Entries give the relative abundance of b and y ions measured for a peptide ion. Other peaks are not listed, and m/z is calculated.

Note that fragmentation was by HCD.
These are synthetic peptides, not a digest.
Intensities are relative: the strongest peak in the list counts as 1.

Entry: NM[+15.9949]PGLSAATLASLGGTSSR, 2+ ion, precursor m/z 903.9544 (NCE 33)
175.119 <0.217> = y1; 262.086 <1.000> = b2; 262.151 <0.060> = y2; 349.183 <0.080> = y3; 416.160 <0.113> = b4; 450.231 <0.057> = y4;
507.252 <0.147> = y5; 529.244 <0.055> = b5; 564.274 <0.380> = y6; 677.358 <0.164> = y7; 764.390 <0.484> = y8; 773.415 <0.130> = y17 2+;
835.427 <0.704> = y9; 859.398 <0.025> = b9; 948.511 <0.393> = y10; 1049.559 <0.572> = y11; 1120.596 <0.533> = y12; 1191.633 <0.403> = y13;
1278.665 <0.630> = y14; 1391.749 <0.094> = y15; 1448.770 <0.102> = y16; 1545.823 <0.459> = y17

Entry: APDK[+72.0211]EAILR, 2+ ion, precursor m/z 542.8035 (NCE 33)
169.097 <0.043> = b2; 175.119 <0.151> = y1; 284.124 <0.023> = b3; 288.203 <0.048> = y2; 301.187 <0.006> = y5 2+; 401.245 <0.011> = y6 2+;
401.287 <0.028> = y3; 472.324 <1.000> = y4; 484.240 <0.015> = b4; 507.285 <0.360> = y8 2+; 601.367 <0.115> = y5; 613.283 <0.021> = b5;
801.483 <0.104> = y6; 916.510 <0.234> = y7; 1013.563 <0.029> = y8

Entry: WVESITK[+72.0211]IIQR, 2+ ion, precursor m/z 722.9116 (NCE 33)
175.119 <0.180> = y1; 286.155 <0.240> = b2; 303.178 <0.127> = y2; 415.198 <0.089> = b3; 416.262 <0.140> = y3; 502.230 <0.017> = b4;
529.346 <0.154> = y4; 729.462 <0.162> = y5; 830.509 <0.524> = y6; 943.594 <0.136> = y7; 1030.625 <0.455> = y8; 1142.646 <0.088> = b9;
1159.668 <1.000> = y9; 1258.737 <0.210> = y10

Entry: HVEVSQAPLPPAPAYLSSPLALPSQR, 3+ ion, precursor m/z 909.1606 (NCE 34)
175.119 <0.233> = y1; 237.135 <0.134> = b2; 366.177 <0.094> = b3; 376.190 <0.098> = b7 2+; 424.717 <0.050> = b8 2+; 441.264 <0.066> = y8 2+;
465.246 <0.136> = b4; 487.262 <0.664> = y4; 529.785 <0.053> = b10 2+; 552.278 <0.055> = b5; 578.311 <0.041> = b11 2+; 600.346 <0.214> = y5;
671.383 <0.185> = y6; 680.336 <0.206> = b6; 750.414 <0.049> = y14 2+; 751.373 <0.727> = b7; 779.407 <0.065> = b15 2+; 784.468 <0.054> = y7;
848.426 <0.137> = b8; 881.520 <0.985> = y8; 882.986 <0.541> = y17 2+; 961.510 <1.000> = b9; 968.552 <0.374> = y9; 1055.584 <0.690> = y10;
1058.563 <0.065> = b10; 1168.668 <0.271> = y11; 1226.653 <0.327> = b12; 1331.732 <0.153> = y12; 1394.743 <0.046> = b14; 1402.769 <0.043> = y13;
1499.822 <0.355> = y14; 1667.911 <0.105> = y16; 1764.964 <0.061> = y17

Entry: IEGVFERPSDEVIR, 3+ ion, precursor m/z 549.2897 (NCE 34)
175.119 <0.180> = y1; 243.134 <0.149> = b2; 288.203 <0.027> = y2; 300.155 <0.075> = b3; 387.271 <0.035> = y3; 486.267 <0.075> = y8 2+;
516.314 <0.132> = y4; 550.788 <0.043> = y9 2+; 624.323 <0.262> = y10 2+; 673.857 <0.056> = y11 2+; 702.367 <1.000> = y12 2+; 718.373 <0.016> = y6;
766.889 <0.583> = y13 2+; 815.426 <0.153> = y7; 1358.659 <0.013> = b12

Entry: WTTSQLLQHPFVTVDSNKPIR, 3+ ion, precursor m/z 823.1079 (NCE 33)
175.119 <0.259> = y1; 288.134 <0.159> = b2; 288.203 <0.143> = y2; 385.256 <0.104> = y3; 476.214 <0.032> = b4; 513.351 <0.041> = y4;
604.273 <0.037> = b5; 627.394 <0.036> = y5; 686.883 <0.207> = y12 2+; 714.426 <0.315> = y6; 755.412 <0.187> = y13 2+; 829.453 <0.210> = y7;
830.441 <0.063> = b7; 875.984 <0.128> = y15 2+; 928.521 <0.120> = y8; 932.526 <0.184> = y16 2+; 996.555 <0.032> = y17 2+; 1029.569 <0.352> = y9;
1040.071 <0.147> = y18 2+; 1090.595 <0.333> = y19 2+; 1095.558 <0.029> = b9; 1128.637 <0.104> = y10; 1141.119 <0.189> = y20 2+; 1275.706 <0.118> = y11;
1372.758 <1.000> = y12; 1509.817 <0.161> = y13; 1637.876 <0.087> = y14; 1750.960 <0.035> = y15

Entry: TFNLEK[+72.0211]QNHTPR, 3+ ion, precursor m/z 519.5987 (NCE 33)
175.119 <0.209> = y1; 249.123 <0.393> = b2; 255.643 <0.039> = y4 2+; 272.172 <0.744> = y2; 312.664 <0.031> = y5 2+; 363.166 <0.131> = b3;
373.219 <0.447> = y3; 376.694 <0.019> = y6 2+; 476.752 <0.500> = y7 2+; 510.278 <0.280> = y4; 524.259 <0.046> = b8 2+; 541.273 <0.470> = y8 2+;
597.815 <0.583> = y9 2+; 624.321 <0.425> = y5; 654.836 <1.000> = y10 2+; 728.371 <0.125> = y11 2+; 752.380 <0.534> = y6; 952.496 <0.502> = y7;
1081.538 <0.552> = y8; 1194.623 <0.038> = y9

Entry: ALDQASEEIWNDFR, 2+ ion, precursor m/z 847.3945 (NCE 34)
175.119 <0.597> = y1; 185.128 <0.375> = b2; 300.155 <0.188> = b3; 322.187 <1.000> = y2; 428.214 <0.092> = b4; 437.214 <0.097> = y3;
499.251 <0.099> = b5; 551.257 <0.233> = y4; 598.273 <0.036> = y9 2+; 737.337 <0.581> = y5; 844.368 <0.052> = b8; 850.421 <0.381> = y6;
979.463 <0.406> = y7; 1108.506 <0.302> = y8; 1195.538 <0.929> = y9; 1266.575 <0.597> = y10; 1394.634 <0.110> = y11; 1509.661 <0.137> = y12

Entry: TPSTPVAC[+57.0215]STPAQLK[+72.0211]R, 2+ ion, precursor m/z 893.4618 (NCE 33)
175.119 <0.340> = y1; 199.108 <0.496> = b2; 286.140 <0.293> = b3; 375.235 <0.096> = y2; 387.187 <0.426> = b4; 488.319 <0.159> = y3;
583.309 <0.113> = b6; 616.378 <0.061> = y4; 784.468 <1.000> = y6; 885.515 <0.325> = y7; 972.547 <0.633> = y8

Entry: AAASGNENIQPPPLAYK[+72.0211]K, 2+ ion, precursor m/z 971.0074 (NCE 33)
143.081 <0.024> = b2; 147.113 <0.047> = y1; 214.119 <0.020> = b3; 347.229 <0.074> = y2; 472.215 <0.034> = b6; 510.292 <0.101> = y3;
581.329 <0.073> = y4; 601.258 <0.054> = b7; 715.301 <0.042> = b8; 791.466 <0.138> = y6; 828.385 <0.079> = b9; 888.519 <0.340> = y7;
985.572 <1.000> = y8; 1113.630 <0.021> = y9; 1340.757 <0.038> = y11; 1469.800 <0.022> = y12

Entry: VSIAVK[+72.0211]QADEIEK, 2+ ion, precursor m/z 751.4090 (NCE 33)
147.113 <0.115> = y1; 187.108 <0.174> = b2; 276.155 <0.122> = y2; 300.192 <0.295> = b3; 371.229 <0.504> = b4; 389.239 <0.112> = y3;
470.297 <0.058> = b5; 516.764 <0.133> = y8 2+; 518.282 <0.145> = y4; 566.298 <0.074> = y9 2+; 601.817 <0.029> = y10 2+; 633.309 <0.192> = y5;
658.359 <0.032> = y11 2+; 670.413 <0.022> = b6; 704.346 <0.346> = y6; 832.405 <0.465> = y7; 869.509 <0.007> = b8; 1032.521 <1.000> = y8;
1113.579 <0.019> = b10; 1131.589 <0.629> = y9; 1202.626 <0.657> = y10; 1315.710 <0.086> = y11; 1402.742 <0.055> = y12

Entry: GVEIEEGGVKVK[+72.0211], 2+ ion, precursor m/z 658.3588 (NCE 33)
157.097 <0.812> = b2; 219.134 <0.014> = y1; 286.140 <0.938> = b3; 318.202 <0.015> = y2; 330.208 <0.010> = y6 2+; 399.224 <0.056> = b4;
446.297 <0.418> = y3; 528.266 <0.056> = b5; 545.366 <0.086> = y4; 602.387 <0.135> = y5; 657.309 <0.024> = b6; 659.409 <0.730> = y6;
788.451 <0.592> = y7; 870.420 <0.028> = b9; 917.494 <1.000> = y8; 1030.578 <0.428> = y9; 1097.584 <0.014> = b11; 1159.620 <0.205> = y10

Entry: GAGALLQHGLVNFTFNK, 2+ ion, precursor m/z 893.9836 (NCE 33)
129.066 <0.103> = b2; 147.113 <0.285> = y1; 186.087 <0.261> = b3; 257.124 <0.922> = b4; 261.156 <0.830> = y2; 370.208 <0.697> = b5;
408.224 <0.464> = y3; 483.293 <0.278> = b6; 509.272 <0.332> = y4; 566.317 <0.075> = b12 2+; 588.812 <0.227> = y10 2+; 611.351 <0.082> = b7;
639.851 <0.080> = b13 2+; 656.340 <0.325> = y5; 709.383 <0.085> = y12 2+; 748.410 <0.372> = b8; 765.925 <0.106> = y13 2+; 770.383 <0.506> = y6;
805.432 <0.176> = b9; 829.954 <0.077> = y15 2+; 869.452 <0.196> = y7; 918.516 <0.533> = b10; 982.536 <0.173> = y8; 1017.584 <0.529> = b11;
1039.557 <0.932> = y9; 1131.627 <0.437> = b12; 1176.616 <1.000> = y10; 1278.695 <0.274> = b13; 1304.675 <0.296> = y11; 1379.743 <0.260> = b14;
1417.759 <0.254> = y12